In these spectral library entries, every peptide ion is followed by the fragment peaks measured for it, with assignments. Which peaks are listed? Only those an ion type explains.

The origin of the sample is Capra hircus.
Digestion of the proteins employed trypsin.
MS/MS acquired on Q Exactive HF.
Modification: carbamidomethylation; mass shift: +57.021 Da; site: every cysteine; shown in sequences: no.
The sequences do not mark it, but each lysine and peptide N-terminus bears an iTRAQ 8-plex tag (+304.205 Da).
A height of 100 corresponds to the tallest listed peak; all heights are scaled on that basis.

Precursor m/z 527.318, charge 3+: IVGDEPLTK
102.055 <38> Imm-E
305.209 <43> tag ion
372.749 <7> y4-H2O++
381.754 <8> y4++
390.300 <14> a1
418.293 <100> b1
433.304 <8> y1-H2O
451.315 <61> y1
517.362 <29> b2
552.361 <55> y2
574.381 <11> b3
665.445 <18> y3
689.408 <65> b4
762.500 <12> y4
790.454 <19> a5
818.450 <55> b5
Conf.: firm

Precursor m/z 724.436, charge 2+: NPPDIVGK
305.208 <18> tag ion
310.140 <22> int PPD
391.257 <14> a1
419.252 <100> b1
423.224 <13> int PPDI
451.320 <20> y1
508.338 <30> y2
515.315 <12> y7++
516.307 <9> b2
607.401 <15> y3
720.501 <8> y4
728.378 <7> b4
835.514 <6> y5
841.465 <4> b5
932.567 <21> y6
1029.618 <32> y7
Conf.: firm

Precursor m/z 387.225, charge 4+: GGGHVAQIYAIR
101.071 <11> Imm-Q
110.071 <46> Imm-H
112.087 <2> Imm-R-NH3
136.076 <87> Imm-Y
157.133 <16> int AI-CO
158.092 <8> y1-NH3
171.112 <3> int VA
175.119 <37> y1
185.128 <6> int AI
200.103 <2> int AQ
207.113 <5> int YA-CO
235.107 <5> int YA
252.109 <2> int GGH
261.655 <1> y4++
271.177 <8> y2-NH3
288.203 <11> y2
307.169 <100> b4++
342.213 <5> y3-NH3
356.704 <34> b5++
359.240 <44> y3
362.229 <2> b1
392.222 <25> b6++
419.252 <3> b2
448.277 <3> a3
456.251 <9> b7++
476.273 <37> b3
505.278 <2> y4-NH3
522.303 <29> y4
585.336 <9> a4
613.331 <33> b4
635.387 <3> y5
684.403 <2> a5
712.402 <3> b5
746.419 <1> y6-NH3
783.436 <4> b6
834.483 <2> y7
Conf.: firm